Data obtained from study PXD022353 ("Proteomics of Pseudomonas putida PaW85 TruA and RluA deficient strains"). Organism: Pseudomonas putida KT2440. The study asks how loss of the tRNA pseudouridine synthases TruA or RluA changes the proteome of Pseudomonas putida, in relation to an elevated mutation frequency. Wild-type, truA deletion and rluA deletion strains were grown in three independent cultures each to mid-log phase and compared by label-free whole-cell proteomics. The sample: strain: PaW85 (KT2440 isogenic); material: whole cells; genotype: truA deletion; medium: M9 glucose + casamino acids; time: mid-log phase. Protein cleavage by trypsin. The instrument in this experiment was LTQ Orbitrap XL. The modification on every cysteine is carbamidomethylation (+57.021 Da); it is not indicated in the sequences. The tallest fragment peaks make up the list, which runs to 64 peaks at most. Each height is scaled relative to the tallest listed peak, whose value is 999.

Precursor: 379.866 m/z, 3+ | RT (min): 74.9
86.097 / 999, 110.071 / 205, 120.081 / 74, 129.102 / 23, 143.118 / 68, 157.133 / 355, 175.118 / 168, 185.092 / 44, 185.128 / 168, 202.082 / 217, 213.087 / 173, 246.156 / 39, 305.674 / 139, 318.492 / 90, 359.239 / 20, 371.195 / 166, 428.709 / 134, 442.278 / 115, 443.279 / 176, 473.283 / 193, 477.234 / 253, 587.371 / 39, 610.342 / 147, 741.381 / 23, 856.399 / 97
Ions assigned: Imm-L/I (86.097); a(2) (157.133); y(8)^2+ (477.234); Imm-H (110.071); y(4) (473.283); internal PD (213.087); y(1) (175.118); b(2) (185.128); y(6)^2+ (371.195); y(5) (610.342); y(5)^2+ (305.674); y(7)^2+ (428.709); y(8)^3+ (318.492); internal PD-CO (185.092); y(2) (246.156); y(6) (741.381); y(3) (359.239)
Candidate: LAPDMHNLAR (prob. 99%)
Chemical formula: C48H80N16O14S | Calculated monoisotopic mass: 1136.5761 Da | Share of listed intensity explained: 80% | Protein: DUF1993 domain-containing protein (PP_5531, A0A140FW85) | Protein's organism: Pseudomonas putida